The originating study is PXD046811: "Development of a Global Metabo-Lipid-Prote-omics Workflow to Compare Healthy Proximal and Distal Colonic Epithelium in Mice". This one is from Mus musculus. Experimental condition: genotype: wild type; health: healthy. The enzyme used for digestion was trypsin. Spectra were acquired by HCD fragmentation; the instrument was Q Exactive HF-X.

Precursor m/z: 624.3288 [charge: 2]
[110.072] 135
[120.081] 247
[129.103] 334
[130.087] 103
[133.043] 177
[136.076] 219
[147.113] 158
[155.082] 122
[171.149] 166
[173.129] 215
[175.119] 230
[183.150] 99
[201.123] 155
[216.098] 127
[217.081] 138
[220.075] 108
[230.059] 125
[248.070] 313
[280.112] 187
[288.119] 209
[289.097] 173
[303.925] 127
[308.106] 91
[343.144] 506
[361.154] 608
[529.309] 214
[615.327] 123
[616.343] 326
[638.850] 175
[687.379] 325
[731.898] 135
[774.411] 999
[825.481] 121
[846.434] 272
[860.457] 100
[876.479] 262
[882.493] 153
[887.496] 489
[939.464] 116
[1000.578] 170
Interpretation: C(cam)SLLSASPASVR
ID confidence: 0.90
Modified residues: carbamidomethylation on C1
Molecular formula: C51H90N16O18S
Precursor mass error: +7.3 ppm
Cleavages seen: 7 of 11
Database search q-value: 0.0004
From protein: NHS-like protein 3 (Nhsl3, A2A7S8)
Position in protein: 319-330
Species: Mus musculus
Neutral mass: 1246.643 Da
Order not fixed by the main ion series: C1-S2, P8-V11
Annotated peaks: 175.12: y1, 529.31: y5, 616.34: y6, 687.38: y7, 774.41: y8, 887.50: y9, 1000.58: y10, 248.07: b2, 361.15: b3, 230.06: b2-H2O, 343.14: b3-H2O, 133.04: a1, 220.08: a2, 173.13: internal SL-CO, 201.12: internal SL